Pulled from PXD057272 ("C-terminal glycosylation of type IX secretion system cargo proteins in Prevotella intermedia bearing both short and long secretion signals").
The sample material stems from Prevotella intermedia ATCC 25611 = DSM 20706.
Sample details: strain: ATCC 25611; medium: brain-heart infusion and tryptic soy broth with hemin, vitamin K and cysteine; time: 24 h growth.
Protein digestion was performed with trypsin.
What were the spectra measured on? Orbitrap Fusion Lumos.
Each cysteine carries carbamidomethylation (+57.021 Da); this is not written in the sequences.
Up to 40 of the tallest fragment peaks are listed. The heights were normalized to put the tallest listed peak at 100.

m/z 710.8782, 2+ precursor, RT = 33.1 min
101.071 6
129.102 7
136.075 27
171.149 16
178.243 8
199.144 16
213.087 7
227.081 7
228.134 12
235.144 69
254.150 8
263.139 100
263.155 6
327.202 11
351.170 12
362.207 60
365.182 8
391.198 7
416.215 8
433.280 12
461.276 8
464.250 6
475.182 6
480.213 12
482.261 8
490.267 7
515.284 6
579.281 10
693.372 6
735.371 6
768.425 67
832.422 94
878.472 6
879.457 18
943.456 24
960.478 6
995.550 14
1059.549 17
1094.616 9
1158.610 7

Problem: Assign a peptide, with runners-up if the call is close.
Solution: YVVVQPGVVEGM[Oxidation]K
Certainty: confident, 99%

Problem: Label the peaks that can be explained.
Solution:
351.17	y3
480.21	y4
579.28	y5
735.37	y7
832.42	y8
960.48	y9
1059.55	y10
1158.61	y11
263.14	b2
362.21	b3
461.28	b4
129.10	y1-H2O
416.22	y4-CH4SO
515.28	y5-CH4SO
768.43	y8-CH4SO
943.46	y9-NH3
995.55	y10-CH4SO
1094.62	y11-CH4SO
235.14	a2
433.28	a4
171.15	internal VV-CO
199.14	internal VV
228.13	internal VQ
254.15	internal PGV
327.20	internal VVQ
482.26	internal PGVVE
101.07	imm(Q)
136.08	imm(Y)

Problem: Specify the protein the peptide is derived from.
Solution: DNA-directed RNA polymerase subunit beta' (rpoC, A0A2G9IHY2), residues 140 to 152.

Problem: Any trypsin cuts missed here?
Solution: No site was missed.

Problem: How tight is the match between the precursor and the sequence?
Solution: A theoretical m/z of 710.8789 puts the error at -0.9 ppm.